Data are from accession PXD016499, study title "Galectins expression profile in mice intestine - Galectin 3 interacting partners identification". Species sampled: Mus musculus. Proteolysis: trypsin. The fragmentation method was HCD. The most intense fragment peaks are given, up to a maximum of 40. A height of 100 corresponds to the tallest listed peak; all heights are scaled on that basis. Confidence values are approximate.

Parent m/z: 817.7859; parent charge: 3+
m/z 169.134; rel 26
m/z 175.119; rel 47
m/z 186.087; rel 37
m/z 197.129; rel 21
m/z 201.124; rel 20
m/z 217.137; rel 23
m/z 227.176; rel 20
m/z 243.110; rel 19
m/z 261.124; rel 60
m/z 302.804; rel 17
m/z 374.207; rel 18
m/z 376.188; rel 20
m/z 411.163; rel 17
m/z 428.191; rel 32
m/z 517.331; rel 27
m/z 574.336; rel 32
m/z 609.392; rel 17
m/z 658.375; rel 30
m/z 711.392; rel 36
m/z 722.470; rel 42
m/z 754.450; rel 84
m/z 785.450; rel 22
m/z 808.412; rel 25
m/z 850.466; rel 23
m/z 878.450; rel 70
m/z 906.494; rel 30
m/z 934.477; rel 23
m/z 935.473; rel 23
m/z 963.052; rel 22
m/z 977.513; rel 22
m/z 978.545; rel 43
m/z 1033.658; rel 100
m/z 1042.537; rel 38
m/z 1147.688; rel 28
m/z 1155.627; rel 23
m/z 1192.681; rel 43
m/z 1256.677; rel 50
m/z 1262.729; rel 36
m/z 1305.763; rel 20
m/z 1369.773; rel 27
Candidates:
1) NAGNAVLLETVLTIM[+15.9949]AIHSAAGLR (prob. 0.99)
Modified residues: oxidation on M15
Molecular formula: C106H183N31O33S
Intensity explained: 41%
Backbone bonds with an ion: 13 of 23
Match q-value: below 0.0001
Species: Mus musculus
Measured neutral mass: 2450.336 Da
Stretches of unproven order: N1-A2, N4-A5, L8-E9, T10-V11, M15-I17, S19-L23
Ion assignments: y1 = 175.119 | y6 = 574.336 | y7 = 711.392 | y10 = 1042.537 | y11 = 1155.627 | y12 = 1256.677 | y13 = 1369.773 | y15²⁺ = 785.450 | y17²⁺ = 906.494 | y18²⁺ = 963.052 | b2 = 186.087 | b3 = 243.110 | b5 = 428.191 | y10-CH4SO = 978.545 | y12-CH4SO = 1192.681 | y13-CH4SO = 1305.763 | b5-NH3 = 411.163